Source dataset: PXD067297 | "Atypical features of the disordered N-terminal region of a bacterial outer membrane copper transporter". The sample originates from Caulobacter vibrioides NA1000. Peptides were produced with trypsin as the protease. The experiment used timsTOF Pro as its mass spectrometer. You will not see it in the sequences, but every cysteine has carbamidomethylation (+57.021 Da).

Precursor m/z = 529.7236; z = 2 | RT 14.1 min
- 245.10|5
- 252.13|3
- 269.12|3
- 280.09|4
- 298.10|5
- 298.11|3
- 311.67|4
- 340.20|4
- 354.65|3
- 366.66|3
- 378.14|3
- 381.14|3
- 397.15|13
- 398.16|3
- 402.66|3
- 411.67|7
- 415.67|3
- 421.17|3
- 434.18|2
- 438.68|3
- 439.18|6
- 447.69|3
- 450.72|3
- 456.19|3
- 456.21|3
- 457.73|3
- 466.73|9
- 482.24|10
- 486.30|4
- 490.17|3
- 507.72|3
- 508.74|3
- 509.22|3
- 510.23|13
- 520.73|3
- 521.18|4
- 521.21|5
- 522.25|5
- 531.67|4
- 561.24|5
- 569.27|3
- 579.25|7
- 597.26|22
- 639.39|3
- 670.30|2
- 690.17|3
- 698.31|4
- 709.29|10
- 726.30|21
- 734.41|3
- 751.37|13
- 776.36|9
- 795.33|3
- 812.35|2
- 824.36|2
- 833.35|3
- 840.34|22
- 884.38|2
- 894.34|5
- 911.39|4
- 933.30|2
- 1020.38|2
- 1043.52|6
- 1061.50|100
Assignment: SHGDLSENAE
Match probability: 0.98
Elemental formula: C41H63N13O20 | Monoisotopic mass: 1057.4312 Da | Intensity explained: 33% | Cleavages seen: 6 of 9 | Source protein: Transcription elongation factor GreA (greA, B8H1V7) | Residues: 38-47 | Organism: Caulobacter vibrioides | Observed mass: 1057.433 Da | Cleavage: one end was not made by the enzyme | Stretches of unproven order: S1-D4
Ion assignments: b_4 397.15, b_5 510.23, b_6 597.26, b_7 726.30, b_8 840.34, b_9 911.39, b_9^2 456.19, b_6-H2O 579.25, b_7-H2O^2 354.65, b_8-H2O^2 411.67, b_9-NH3 894.34, a_5 482.24, a_7 698.31, a_8 812.35, prec-NH3^2 521.21